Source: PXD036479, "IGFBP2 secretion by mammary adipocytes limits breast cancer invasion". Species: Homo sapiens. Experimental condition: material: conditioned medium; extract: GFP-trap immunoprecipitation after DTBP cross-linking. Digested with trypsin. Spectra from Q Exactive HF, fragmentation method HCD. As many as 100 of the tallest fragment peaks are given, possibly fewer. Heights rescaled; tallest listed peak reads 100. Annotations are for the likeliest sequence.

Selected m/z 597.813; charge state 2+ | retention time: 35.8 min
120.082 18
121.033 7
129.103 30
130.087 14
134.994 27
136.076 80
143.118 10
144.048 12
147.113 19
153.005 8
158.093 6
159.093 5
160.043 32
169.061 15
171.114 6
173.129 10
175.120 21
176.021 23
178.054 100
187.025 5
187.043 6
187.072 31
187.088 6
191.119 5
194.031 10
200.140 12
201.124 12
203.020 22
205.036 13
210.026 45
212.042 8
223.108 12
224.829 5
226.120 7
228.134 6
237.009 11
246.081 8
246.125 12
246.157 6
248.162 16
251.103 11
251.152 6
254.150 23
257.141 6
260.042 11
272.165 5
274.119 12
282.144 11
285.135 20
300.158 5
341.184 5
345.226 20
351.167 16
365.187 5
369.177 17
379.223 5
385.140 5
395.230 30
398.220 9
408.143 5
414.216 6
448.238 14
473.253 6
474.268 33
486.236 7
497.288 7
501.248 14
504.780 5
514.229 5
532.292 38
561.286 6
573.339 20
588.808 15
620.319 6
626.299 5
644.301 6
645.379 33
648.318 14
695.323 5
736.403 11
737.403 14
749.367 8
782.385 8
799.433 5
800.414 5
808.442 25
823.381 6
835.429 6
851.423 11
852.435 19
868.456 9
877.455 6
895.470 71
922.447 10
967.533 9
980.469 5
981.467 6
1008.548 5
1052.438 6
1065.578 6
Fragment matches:
- 147.113: y(1)
- 248.162: y(2)
- 395.230: y(3)
- 532.292: y(4)
- 645.379: y(5)
- 808.442: y(6)
- 895.470: y(7)
- 448.238: y(7)²⁺
- 1008.548: y(8)
- 504.780: y(8)²⁺
- 1065.578: y(9)
- 187.072: b(2)
- 300.158: b(3)
- 129.103: y(1)-H2O
- 130.087: y(1)-NH3
- 877.455: y(7)-H2O
- 169.061: b(2)-H2O
- 282.144: b(3)-H2O
- 369.177: b(4)-H2O
- 782.385: b(7)-H2O
- 272.165: a(3)
- 588.808: precursor-H2O²⁺
- 398.220: internal LHF
- 414.216: internal YLH
- 501.248: internal SYLH
- 561.286: internal YLHF
- 120.082: immonium F
- 136.076: immonium Y
Candidate: EGISYLHFTK
Estimated confidence: firm
Other candidates: none close
Elemental formula: C56H83N13O16
Theoretical neutral mass: 1193.6081 Da
From protein: Fibrillin-1 (FBN1, P35555)
Organism: Homo sapiens
Measured neutral mass: 1193.611 Da
Order taken from the database: none